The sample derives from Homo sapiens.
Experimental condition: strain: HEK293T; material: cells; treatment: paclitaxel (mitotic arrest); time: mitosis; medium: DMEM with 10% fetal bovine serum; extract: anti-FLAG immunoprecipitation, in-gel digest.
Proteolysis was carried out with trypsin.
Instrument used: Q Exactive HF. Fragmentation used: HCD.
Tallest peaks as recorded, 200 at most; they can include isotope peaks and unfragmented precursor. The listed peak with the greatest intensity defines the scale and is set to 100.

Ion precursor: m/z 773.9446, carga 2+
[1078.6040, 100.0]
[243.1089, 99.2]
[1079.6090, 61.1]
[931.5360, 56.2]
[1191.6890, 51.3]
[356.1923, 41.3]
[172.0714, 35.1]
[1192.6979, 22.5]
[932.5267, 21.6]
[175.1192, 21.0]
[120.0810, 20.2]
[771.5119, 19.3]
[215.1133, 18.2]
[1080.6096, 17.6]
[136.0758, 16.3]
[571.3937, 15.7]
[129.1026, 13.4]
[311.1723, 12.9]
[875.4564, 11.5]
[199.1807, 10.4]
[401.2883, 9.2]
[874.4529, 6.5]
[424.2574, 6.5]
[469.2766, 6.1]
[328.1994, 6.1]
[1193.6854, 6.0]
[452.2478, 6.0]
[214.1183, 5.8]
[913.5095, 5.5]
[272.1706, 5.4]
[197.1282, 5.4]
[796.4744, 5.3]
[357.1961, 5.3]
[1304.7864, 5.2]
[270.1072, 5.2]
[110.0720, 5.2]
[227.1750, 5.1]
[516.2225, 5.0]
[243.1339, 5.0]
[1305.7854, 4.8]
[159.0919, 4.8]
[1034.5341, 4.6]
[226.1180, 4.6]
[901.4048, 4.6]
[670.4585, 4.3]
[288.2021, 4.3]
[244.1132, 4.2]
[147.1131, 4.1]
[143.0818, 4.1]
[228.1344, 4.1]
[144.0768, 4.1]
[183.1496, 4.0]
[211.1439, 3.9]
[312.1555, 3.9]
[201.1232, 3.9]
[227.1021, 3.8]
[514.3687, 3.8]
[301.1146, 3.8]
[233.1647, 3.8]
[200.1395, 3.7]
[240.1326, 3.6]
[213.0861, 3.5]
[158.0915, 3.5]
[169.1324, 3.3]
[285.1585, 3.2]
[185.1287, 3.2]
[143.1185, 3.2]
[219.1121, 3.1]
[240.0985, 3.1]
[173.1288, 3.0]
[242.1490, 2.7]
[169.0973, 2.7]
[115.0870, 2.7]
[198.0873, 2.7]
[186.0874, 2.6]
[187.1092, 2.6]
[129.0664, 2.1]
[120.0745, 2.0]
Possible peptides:
#1 [Carbamidomethyl]-GGALLFC[Carbamidomethyl]TVGILLR - more likely than not, 70%
Ion assignments: 120.0810 = imm F; 129.0664 = internal-GA; 144.0768 = a2; 158.0915 = y1-NH3; 172.0714 = b2; 173.1288 = internal-TV-CO; 175.1192 = y1; 185.1287 = internal-AL; 199.1807 = internal-LL-CO; 201.1232 = internal-TV; 215.1133 = a3; 227.1750 = internal-LL; 242.1490 = internal-GAL; 243.1089 = b3; 244.1132 = b3 iso1; 288.2021 = y2; 328.1994 = a4; 356.1923 = b4; 357.1961 = b4 iso1; 401.2883 = y3; 469.2766 = b5; 514.3687 = y4; 571.3937 = y5; 670.4585 = y6; 771.5119 = y7; 931.5360 = y8; 1078.6040 = y9; 1079.6090 = y9 iso1; 1080.6096 = y9 iso2; 1191.6890 = y10; 1192.6979 = y10 iso1; 1304.7864 = y11; 1305.7854 = y11 iso1